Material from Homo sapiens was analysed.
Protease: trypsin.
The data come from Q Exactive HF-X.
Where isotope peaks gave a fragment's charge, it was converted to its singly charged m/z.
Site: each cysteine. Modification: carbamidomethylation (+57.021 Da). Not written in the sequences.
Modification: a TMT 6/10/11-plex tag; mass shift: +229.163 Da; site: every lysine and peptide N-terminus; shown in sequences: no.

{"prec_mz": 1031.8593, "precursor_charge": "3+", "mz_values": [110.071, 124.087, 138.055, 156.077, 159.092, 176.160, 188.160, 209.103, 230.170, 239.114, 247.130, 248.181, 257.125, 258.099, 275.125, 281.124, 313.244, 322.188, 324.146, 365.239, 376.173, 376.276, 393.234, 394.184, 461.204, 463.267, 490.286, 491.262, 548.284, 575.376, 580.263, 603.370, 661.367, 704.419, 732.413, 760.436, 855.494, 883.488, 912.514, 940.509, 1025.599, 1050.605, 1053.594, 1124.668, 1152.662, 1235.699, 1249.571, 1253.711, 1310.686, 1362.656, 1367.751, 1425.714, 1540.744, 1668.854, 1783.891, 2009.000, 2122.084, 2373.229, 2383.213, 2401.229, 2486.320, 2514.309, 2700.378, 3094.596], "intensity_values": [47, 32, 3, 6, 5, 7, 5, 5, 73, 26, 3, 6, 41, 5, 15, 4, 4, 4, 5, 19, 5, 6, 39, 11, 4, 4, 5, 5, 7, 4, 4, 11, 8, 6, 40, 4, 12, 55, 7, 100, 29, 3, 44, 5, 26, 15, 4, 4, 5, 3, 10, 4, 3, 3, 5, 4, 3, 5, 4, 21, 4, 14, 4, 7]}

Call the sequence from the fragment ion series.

Precursor m/z 1031.8593, charge 3+, neutral mass 3092.556 Da.

y series (read from the C-terminus; start 19.018, water plus a proton):
y2 257.125: +238.107 = tentatively H + T, order unknown
y3 394.184: +137.059 = H
y4 580.263: +186.079 = W
y6 1050.605: +470.342 = tentatively K(+229.16) + L/I, order unknown
y8 1310.686: +260.081 = tentatively E + M, order unknown
y9 1425.714: +115.028 = D
y10 1540.744: +115.030 = D
Delta mass, final y ion to intact peptide (MH+): 1552.82 = a gap of unknown composition

b-ion ladder, read starting at the N-terminus, from a single proton (1.007):
b1 393.234: +392.227 = Y with the terminal +229.16
b2 490.286: +97.052 = P
b3 603.370: +113.084 = L/I
b4 732.413: +129.043 = E
b 1152.662: +420.249 = a gap of unknown composition
b 1253.711: +101.049 = T
b 1367.751: +114.040 = N
b 1668.854: +301.103 = tentatively D + W, order unknown
b 1783.891: +115.037 = D
b 2401.229: +617.338 = a gap of unknown composition
b 2514.309: +113.080 = L/I
b 2700.378: +186.069 = W
Last b -> MH+ - H2O (whole peptide): 375.17 = a gap of unknown composition

The complement of y 1540.744 lies 186.08 from b 1367.751: W
The complement of y 1050.605 lies 357.26 from b 2401.229: K(+229.16)

Partial sequence: YPLE<420.249>TNWDD<260.081>KLWH<238.107>. Any L could be I.

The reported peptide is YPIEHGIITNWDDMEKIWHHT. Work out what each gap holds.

HGII weighs 420.249, for the gap of 420.249.
ME weighs 260.083, for the gap of 260.081.
HT weighs 238.107, for the gap of 238.107.
Whole peptide: calculated 3092.558 Da, measured 3092.556.

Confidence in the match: confident
Peaks accounted for: 110.071 [imm H], 159.092 [imm W], 230.170 [intact tag], 239.114 [y2-H2O], 247.130 [internal HH-CO], 257.125 [y2], 275.125 [internal HH], 324.146 [internal WH], 365.239 [a1], 376.173 [y3-H2O], 393.234 [b1], 394.184 [y3], 461.204 [internal WHH], 490.286 [b2], 575.376 [a3], 580.263 [y4], 603.370 [b3], 704.419 [a4], 732.413 [b4], 1050.605 [y6], 1124.668 [a8], 1152.662 [b8], 1235.699 [b9-H2O], 1253.711 [b9], 1310.686 [y8], 1367.751 [b10], 1425.714 [y9], 1540.744 [y10], 1668.854 [b12], 1783.891 [b13], 2373.229 [a16], 2383.213 [b16-H2O], 2401.229 [b16], 2486.320 [a17], 2514.309 [b17], 2700.378 [b18]